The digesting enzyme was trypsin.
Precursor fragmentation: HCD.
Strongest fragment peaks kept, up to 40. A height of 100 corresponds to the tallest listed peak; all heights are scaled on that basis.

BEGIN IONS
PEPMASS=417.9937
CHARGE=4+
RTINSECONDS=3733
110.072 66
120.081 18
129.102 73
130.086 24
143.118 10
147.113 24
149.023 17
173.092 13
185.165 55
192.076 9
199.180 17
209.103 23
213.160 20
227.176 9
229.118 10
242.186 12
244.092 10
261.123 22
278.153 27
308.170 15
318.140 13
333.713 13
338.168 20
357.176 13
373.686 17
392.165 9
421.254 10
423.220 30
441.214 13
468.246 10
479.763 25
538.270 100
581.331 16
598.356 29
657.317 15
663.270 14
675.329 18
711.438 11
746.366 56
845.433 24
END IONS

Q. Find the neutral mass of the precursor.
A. With 1.00728 as the proton mass, (m/z − 1.00728) × 4 = 1667.946 Da.

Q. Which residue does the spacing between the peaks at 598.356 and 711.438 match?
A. The separation is 113.082, consistent with leucine or isoleucine (L/I) at residue mass 113.084.

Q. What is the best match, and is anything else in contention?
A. LKIDQILVAHPYMK
ID confidence: confident
Lower-ranked matches: nothing close

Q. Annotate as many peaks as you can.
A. 538.270 y4 | 129.102 y1-H2O | 110.072 imm H | 746.366 y6 | 185.165 internal-LV-CO | 423.220 y7²⁺ | 598.356 b5 | 278.153 y2 | 479.763 y8²⁺ | 147.113 y1 | 845.433 y7 | 130.086 y1-NH3 | 209.103 internal-AH | 261.123 internal-PY | 213.160 internal-LV | 338.168 y5²⁺ | 675.329 y5 | 373.686 y6²⁺ | 199.180 internal-IL-CO | 581.331 b5-NH3 | 308.170 internal-VAH | 441.214 y3 | 357.176 internal-IDQ | 242.186 b2 | 711.438 b6 | 244.092 internal-DQ | 421.254 internal-LVAH | 229.118 internal-ID | 227.176 internal-IL | 392.165 internal-PYM

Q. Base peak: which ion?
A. The ion y4 gives the peak at m/z 538.270; it corresponds to the last 4 residues (PYMK), charge 1+.

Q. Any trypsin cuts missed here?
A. 1, C-terminal to K2.

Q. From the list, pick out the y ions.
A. y1, y2, y3, y4, y5, y6, y7 and y8.